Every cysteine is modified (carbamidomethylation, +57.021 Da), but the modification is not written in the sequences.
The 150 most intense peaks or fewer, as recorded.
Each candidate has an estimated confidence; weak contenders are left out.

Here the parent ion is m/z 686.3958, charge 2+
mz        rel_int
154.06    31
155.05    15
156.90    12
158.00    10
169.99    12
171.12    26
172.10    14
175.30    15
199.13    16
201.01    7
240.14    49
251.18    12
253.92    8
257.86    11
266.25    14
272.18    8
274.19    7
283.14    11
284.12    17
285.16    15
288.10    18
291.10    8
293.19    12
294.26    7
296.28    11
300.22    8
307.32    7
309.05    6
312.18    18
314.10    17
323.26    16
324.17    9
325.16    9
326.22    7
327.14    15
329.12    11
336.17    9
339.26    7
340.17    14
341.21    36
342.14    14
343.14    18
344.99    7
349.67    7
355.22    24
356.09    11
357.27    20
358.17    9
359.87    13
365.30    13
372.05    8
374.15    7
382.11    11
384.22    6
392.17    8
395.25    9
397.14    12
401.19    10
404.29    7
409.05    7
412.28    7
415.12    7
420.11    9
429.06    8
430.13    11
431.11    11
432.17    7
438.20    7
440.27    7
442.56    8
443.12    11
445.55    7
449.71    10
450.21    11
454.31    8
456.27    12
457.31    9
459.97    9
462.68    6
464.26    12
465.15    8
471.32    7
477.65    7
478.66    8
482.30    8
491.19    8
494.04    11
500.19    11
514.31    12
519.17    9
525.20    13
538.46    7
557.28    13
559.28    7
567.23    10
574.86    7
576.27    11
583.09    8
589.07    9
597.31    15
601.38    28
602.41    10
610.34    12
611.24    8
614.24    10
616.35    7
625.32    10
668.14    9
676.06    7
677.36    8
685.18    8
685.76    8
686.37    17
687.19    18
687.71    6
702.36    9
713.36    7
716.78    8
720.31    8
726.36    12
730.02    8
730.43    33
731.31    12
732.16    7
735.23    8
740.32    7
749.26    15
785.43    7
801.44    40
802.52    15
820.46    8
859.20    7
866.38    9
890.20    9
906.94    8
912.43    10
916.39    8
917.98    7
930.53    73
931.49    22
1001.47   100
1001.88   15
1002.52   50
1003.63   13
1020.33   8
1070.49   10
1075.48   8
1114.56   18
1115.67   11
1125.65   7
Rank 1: GSLLAEAESLLLR - high, 99%
Molecular formula: C60H106N16O20 | Error: +0.1 ppm | Bonds covered: 8 of 12 | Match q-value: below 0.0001 | Neutral mass: 1370.777 Da
Matched peaks: b3-H2O = 240.14, y2 = 288.10, y3-NH3 = 384.22, y3 or y7^2 = 401.19, y4 = 514.31, y5 = 601.38, y5 isotope = 602.41, p-H2O^2 = 677.36, y6-NH3 = 713.36, y6 = 730.43, y6 isotope = 731.31, y7 = 801.44, y7 isotope = 802.52, y8 = 930.53, y8 isotope = 931.49, y9 = 1001.47, y10 = 1114.56, y10 isotope = 1115.67

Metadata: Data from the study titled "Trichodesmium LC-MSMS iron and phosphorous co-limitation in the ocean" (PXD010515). Sample species: Trichodesmium erythraeum IMS101. Sample details: strain: IMS101. Enzyme used for proteolysis: trypsin. The instrument used was Orbitrap Fusion. Fragment masses are of low resolution, good to about 0.5 m/z.